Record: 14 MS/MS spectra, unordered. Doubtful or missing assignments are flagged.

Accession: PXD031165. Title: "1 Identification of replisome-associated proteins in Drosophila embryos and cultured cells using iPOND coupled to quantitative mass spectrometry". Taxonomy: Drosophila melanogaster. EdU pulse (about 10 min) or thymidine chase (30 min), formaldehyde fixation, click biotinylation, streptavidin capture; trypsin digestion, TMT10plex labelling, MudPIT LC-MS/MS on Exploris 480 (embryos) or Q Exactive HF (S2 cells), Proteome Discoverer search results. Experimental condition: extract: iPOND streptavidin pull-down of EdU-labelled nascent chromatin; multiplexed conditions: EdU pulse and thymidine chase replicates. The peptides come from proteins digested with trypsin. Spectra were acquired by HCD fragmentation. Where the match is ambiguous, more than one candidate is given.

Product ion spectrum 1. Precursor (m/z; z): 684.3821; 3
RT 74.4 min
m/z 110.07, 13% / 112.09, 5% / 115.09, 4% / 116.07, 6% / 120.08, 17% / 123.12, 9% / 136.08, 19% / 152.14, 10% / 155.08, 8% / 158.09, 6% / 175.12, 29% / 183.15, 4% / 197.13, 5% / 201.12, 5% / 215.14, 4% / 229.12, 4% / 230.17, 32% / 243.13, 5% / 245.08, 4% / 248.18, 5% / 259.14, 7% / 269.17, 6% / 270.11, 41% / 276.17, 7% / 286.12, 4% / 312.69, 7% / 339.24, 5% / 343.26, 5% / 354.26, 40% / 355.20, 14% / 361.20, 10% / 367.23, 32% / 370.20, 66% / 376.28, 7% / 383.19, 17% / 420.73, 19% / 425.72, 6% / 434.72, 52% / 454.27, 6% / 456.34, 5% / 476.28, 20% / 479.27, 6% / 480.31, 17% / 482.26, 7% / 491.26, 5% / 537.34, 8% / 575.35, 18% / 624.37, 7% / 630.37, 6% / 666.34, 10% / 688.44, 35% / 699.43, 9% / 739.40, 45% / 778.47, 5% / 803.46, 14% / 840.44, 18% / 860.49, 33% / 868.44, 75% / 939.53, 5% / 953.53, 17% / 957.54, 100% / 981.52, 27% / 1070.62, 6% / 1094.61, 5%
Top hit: [TMT6plex]-HLGSDELLPGDLVSITR, probability 99%
Modifications: a TMT 6/10/11-plex tag on the N-terminus | Precursor error: -0.8 ppm | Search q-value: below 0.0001
Peak labels:
- imm. H, 110.07
- imm. R-NH3, 112.09
- int(PG), 155.08
- y1-NH3, 158.09
- y1, 175.12
- int(IT-H2O), 197.13
- int(SI), 201.12
- int(IT), 215.14
- int(DL), 229.12
- cleaved tag, 230.17
- int(EL), 243.13
- int(DE), 245.08
- y2-NH3, 259.14
- b3(2+), 269.17
- int(PGD), 270.11
- y2, 276.17
- b4(2+), 312.69
- a1, 339.24
- b5-H2O(2+), 361.20
- b1, 367.23
- b5(2+), 370.20
- int(LPGD), 383.19
- b6-H2O(2+), 425.72
- b6(2+), 434.72
- y4, 476.28
- y9(2+), 479.27
- b2, 480.31
- b7-H2O(2+), 482.26
- b7(2+), 491.26
- b3, 537.34
- y5, 575.35
- b4, 624.37
- y6, 688.44
- b5, 739.40
- y7, 803.46
- a6, 840.44
- y8, 860.49
- b6, 868.44
- y9-H2O, 939.53
- a7, 953.53
- y9, 957.54
- b7, 981.52
- y10, 1070.62
- b8, 1094.61

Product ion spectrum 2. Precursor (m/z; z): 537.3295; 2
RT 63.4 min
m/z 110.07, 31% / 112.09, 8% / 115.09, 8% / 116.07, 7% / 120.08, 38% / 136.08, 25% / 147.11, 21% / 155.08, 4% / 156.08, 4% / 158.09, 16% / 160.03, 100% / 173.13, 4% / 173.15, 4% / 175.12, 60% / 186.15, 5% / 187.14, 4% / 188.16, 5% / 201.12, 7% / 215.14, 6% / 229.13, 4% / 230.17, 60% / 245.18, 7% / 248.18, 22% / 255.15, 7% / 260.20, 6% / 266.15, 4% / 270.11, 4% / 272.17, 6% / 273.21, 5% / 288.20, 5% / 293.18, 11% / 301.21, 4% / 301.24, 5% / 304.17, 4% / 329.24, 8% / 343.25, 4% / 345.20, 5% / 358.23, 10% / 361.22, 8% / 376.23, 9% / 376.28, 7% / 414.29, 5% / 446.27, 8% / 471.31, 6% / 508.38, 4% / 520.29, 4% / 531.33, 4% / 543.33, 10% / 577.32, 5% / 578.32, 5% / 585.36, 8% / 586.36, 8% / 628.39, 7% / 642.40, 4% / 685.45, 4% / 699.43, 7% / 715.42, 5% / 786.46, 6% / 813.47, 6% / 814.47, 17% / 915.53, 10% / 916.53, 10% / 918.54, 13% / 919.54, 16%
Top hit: [TMT6plex]-AIEVGSLR, probability 99%
Modifications: a TMT 6/10/11-plex tag on the N-terminus | Precursor error: +0.1 ppm | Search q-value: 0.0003
Peak labels:
- imm. R-NH3, 112.09
- y1-NH3, 158.09
- y1, 175.12
- cleaved tag, 230.17
- a1, 273.21
- y2, 288.20
- b1, 301.21
- b2, 414.29
- y5, 531.33
- b3, 543.33
- b4, 642.40
- b5, 699.43
- b6, 786.46

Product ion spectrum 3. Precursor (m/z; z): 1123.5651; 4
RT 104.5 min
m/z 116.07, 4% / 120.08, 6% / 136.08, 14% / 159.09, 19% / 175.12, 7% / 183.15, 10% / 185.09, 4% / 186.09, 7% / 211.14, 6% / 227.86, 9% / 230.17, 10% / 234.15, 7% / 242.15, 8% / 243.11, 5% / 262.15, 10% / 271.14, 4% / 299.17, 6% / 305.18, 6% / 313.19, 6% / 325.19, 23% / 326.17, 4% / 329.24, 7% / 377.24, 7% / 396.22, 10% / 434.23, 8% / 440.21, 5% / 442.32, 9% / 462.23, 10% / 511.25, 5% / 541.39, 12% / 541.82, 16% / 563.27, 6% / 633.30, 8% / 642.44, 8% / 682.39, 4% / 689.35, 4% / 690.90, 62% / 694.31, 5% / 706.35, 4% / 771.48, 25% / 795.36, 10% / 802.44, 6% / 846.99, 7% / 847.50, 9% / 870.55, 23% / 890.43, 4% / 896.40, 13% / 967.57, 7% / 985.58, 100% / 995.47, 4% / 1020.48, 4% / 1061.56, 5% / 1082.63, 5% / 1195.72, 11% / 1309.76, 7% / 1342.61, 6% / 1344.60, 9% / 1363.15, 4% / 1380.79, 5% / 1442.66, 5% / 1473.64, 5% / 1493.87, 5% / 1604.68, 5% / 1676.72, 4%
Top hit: no peptide assigned

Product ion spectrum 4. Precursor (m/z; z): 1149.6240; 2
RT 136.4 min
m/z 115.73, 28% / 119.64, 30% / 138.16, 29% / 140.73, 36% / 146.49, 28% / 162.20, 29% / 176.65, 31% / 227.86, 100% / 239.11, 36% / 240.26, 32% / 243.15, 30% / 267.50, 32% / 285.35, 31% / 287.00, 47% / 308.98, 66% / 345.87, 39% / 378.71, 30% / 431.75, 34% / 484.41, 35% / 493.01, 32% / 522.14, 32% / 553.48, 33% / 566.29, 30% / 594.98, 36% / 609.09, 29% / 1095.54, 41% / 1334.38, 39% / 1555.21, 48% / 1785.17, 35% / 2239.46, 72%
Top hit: unidentified

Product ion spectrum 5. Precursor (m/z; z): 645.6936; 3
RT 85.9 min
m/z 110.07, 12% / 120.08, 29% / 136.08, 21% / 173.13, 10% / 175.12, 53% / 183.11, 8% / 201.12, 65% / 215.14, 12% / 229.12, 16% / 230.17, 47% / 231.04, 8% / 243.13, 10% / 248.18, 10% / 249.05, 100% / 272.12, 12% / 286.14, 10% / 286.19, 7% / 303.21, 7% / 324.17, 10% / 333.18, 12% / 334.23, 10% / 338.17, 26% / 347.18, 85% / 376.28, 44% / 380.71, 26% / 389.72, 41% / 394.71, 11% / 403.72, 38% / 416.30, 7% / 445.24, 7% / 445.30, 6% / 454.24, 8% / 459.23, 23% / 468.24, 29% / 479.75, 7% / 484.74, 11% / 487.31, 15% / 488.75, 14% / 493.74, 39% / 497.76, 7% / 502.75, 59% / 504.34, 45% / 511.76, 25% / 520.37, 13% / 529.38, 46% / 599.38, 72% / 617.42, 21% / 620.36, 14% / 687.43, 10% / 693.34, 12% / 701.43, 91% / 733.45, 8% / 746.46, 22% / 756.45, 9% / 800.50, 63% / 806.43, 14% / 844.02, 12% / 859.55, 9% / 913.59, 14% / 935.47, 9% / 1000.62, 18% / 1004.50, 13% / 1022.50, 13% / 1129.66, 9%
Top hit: unknown

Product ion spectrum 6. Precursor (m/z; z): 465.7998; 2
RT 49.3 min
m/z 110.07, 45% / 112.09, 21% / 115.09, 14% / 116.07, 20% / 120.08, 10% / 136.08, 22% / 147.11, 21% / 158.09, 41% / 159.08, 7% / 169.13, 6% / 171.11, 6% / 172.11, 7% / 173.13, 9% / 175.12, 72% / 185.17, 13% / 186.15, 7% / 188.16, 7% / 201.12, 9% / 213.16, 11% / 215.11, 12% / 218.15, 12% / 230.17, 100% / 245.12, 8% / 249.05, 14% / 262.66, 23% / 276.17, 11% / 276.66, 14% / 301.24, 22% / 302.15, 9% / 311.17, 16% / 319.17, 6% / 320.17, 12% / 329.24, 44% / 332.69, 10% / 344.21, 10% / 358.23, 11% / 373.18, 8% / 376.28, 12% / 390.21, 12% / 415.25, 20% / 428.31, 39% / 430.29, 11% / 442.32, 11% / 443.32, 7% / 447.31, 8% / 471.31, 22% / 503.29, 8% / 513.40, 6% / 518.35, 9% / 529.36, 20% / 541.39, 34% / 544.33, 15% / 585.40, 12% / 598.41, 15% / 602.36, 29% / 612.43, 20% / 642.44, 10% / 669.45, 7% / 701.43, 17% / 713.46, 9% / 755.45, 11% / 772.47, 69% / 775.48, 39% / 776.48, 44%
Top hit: [TMT6plex]-VVLASGR, probability 80%
Peak labels:
- imm. R-NH3, 112.09
- y1-NH3, 158.09
- y1, 175.12
- y2-NH3, 215.11
- cleaved tag, 230.17
- a1, 301.24
- y3-NH3, 302.15
- y3, 319.17
- b1, 329.24
- y4-NH3, 373.18
- y4, 390.21
- b2, 428.31
- y5, 503.29
- a3, 513.40
- b3, 541.39
- y6, 602.36
- b4, 612.43

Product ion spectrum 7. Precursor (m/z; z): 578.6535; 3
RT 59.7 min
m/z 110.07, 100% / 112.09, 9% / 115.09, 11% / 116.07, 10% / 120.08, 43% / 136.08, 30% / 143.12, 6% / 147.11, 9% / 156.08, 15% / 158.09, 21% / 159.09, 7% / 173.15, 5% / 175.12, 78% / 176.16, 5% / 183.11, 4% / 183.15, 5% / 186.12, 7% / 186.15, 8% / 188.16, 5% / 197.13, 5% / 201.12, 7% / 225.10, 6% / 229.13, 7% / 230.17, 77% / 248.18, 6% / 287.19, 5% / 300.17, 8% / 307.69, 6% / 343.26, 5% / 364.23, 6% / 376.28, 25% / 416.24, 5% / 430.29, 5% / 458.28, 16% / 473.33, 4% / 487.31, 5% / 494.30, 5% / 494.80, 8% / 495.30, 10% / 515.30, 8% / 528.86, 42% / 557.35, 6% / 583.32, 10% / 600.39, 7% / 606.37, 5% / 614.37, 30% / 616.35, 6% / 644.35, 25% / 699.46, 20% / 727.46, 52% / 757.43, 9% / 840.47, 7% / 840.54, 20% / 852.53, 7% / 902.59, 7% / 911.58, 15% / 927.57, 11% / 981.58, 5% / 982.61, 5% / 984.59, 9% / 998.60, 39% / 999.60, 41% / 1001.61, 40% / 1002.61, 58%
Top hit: [TMT6plex]-DAVEIHSFTEK[TMT6plex], probability 75%
Peak labels:
- imm. H, 110.07
- imm. F, 120.08
- cleaved tag, 230.17
- y1, 376.28
- b2, 416.24
- a3, 487.31
- b3, 515.30
- y3, 606.37
- a4, 616.35
- b4, 644.35
- b5, 757.43
- y5, 840.47

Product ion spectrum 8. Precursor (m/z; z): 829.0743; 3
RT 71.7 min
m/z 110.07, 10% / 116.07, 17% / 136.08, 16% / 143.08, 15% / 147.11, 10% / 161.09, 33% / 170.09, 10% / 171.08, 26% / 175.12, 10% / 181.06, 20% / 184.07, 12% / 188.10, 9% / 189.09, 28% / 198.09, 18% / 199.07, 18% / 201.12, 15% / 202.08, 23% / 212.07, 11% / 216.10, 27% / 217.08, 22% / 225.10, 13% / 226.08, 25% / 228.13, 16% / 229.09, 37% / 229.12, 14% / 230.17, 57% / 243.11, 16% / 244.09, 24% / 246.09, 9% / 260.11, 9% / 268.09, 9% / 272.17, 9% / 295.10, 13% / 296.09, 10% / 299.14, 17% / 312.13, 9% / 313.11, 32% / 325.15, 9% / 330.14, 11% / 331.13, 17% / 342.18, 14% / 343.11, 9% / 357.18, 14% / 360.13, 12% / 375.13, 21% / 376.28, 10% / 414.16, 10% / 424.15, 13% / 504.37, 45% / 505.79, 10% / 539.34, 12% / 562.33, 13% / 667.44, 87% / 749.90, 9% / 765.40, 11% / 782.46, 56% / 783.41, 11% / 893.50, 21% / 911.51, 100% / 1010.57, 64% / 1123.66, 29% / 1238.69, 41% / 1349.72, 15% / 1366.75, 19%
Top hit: not identified

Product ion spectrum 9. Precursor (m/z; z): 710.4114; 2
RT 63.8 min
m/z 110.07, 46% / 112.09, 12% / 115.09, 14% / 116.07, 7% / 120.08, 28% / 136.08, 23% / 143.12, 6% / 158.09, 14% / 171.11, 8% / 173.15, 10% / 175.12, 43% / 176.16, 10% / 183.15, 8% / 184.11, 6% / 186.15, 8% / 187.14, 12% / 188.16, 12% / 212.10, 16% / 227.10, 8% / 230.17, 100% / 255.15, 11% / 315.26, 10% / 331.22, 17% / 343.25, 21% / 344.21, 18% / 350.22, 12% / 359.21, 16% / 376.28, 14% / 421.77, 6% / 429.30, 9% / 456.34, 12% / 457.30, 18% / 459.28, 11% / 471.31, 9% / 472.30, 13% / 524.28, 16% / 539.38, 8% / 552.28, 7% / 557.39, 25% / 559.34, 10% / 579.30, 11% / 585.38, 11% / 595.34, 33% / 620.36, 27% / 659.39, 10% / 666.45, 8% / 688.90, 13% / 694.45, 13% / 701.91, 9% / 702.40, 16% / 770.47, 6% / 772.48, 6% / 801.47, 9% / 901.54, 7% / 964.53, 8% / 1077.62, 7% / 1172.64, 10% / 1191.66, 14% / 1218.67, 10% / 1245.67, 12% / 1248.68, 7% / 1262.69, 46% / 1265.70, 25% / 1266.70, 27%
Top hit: [TMT6plex]-TLNTIQFTPR, probability 70%
Peak labels:
- imm. R-NH3, 112.09
- imm. F, 120.08
- y1-NH3, 158.09
- y1, 175.12
- cleaved tag, 230.17
- y2-NH3, 255.15
- b1, 331.22
- b4, 659.39
- precursor-NH3(2+), 701.91
- b5, 772.48

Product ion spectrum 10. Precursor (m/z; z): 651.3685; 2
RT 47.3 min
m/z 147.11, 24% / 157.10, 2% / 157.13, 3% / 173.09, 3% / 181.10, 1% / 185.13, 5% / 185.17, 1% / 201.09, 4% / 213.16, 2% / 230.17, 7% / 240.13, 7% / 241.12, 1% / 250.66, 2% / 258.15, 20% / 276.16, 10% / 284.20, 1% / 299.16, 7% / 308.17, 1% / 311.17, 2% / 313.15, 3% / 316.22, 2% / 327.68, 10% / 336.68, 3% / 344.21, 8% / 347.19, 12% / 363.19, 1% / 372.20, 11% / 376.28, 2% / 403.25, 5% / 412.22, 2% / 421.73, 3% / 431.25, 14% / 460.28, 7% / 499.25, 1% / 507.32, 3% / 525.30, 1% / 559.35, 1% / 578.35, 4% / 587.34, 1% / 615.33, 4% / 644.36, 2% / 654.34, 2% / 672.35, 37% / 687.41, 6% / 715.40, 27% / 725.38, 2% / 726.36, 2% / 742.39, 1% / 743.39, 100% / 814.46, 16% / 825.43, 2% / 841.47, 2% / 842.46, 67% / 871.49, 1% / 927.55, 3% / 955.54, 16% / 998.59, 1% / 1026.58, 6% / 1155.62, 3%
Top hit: not identified

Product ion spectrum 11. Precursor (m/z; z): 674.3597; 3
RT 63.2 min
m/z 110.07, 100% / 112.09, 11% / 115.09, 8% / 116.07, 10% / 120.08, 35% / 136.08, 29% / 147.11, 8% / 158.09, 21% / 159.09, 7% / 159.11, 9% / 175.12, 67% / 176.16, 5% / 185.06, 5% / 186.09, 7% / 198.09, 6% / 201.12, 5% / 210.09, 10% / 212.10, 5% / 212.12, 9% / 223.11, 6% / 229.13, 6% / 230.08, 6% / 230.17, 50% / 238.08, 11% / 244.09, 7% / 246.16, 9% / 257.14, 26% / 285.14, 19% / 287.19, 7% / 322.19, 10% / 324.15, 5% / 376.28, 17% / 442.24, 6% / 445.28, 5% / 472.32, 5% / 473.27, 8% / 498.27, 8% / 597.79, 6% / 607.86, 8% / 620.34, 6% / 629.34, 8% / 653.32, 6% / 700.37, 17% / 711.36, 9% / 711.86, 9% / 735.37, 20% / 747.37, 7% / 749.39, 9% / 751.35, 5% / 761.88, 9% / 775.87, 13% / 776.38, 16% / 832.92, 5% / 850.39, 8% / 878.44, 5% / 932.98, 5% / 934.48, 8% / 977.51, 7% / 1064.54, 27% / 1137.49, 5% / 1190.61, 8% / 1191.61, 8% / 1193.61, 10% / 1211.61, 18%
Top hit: [TMT6plex]-GGEYGDRGTAINELIAR, probability 50%
Peak labels:
- imm. R-NH3, 112.09
- imm. Y, 136.08
- y1-NH3, 158.09
- y1, 175.12
- y2-NH3, 229.13
- cleaved tag, 230.17
- y2, 246.16
- b1, 287.19
- y4, 472.32

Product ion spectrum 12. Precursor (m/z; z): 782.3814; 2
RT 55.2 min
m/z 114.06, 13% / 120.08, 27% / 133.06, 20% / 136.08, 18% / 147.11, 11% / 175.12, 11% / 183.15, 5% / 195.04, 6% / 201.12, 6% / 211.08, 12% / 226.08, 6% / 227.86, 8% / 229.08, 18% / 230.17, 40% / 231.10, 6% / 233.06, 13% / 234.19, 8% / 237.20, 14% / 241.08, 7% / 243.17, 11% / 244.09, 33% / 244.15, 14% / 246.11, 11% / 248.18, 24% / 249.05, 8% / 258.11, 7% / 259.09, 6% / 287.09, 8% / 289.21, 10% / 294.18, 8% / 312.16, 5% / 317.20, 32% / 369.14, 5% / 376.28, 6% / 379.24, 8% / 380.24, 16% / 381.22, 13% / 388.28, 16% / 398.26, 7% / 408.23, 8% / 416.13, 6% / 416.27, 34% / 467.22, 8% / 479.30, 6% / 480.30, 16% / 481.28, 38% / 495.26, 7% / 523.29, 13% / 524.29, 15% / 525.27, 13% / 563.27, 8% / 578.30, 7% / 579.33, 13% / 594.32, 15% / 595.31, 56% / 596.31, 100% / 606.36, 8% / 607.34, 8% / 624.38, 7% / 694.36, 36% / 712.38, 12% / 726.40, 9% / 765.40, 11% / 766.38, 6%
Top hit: no peptide assigned

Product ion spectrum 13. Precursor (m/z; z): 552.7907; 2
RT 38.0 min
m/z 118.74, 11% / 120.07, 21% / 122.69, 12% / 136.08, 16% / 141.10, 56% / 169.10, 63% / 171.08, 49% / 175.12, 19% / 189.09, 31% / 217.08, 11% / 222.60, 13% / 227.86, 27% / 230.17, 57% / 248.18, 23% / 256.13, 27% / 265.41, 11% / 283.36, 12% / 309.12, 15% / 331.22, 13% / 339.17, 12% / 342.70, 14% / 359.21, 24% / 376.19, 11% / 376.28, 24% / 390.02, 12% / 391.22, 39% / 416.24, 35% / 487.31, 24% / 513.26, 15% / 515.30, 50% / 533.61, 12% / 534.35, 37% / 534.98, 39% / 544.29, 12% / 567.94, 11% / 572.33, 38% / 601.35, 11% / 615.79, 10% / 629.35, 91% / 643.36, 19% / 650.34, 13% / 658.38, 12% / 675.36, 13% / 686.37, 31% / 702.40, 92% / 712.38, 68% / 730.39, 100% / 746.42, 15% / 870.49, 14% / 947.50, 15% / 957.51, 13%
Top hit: [TMT6plex]-EGVGGTPAST, probability 90%
Modifications: a TMT 6/10/11-plex tag on the N-terminus | Precursor error: +0.6 ppm | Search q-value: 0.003
Peak labels:
- y1, 120.07
- y2-H2O, 189.09
- cleaved tag, 230.17
- int(GTP), 256.13
- a1, 331.22
- b1, 359.21
- b2, 416.24
- a3, 487.31
- b3, 515.30
- b4, 572.33
- a5, 601.35
- b5, 629.35
- a6, 702.40
- b6-H2O, 712.38
- b6, 730.39

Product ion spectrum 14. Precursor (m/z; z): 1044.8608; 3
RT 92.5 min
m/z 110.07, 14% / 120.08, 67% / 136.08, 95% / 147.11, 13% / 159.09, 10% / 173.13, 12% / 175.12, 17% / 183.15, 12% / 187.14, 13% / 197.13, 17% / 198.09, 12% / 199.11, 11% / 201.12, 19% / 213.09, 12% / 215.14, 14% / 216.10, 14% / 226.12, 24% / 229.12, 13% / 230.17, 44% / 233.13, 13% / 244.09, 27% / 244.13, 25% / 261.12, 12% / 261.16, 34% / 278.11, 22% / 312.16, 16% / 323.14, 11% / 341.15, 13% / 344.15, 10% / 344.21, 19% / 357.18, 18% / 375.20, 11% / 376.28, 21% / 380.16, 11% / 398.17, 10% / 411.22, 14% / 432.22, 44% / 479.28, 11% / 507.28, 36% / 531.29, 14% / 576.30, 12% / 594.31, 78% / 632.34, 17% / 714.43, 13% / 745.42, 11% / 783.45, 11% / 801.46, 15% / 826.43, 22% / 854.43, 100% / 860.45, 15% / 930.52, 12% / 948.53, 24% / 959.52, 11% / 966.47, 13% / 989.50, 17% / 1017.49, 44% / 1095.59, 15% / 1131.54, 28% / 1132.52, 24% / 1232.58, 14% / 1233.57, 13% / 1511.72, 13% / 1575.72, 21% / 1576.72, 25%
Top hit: no peptide assigned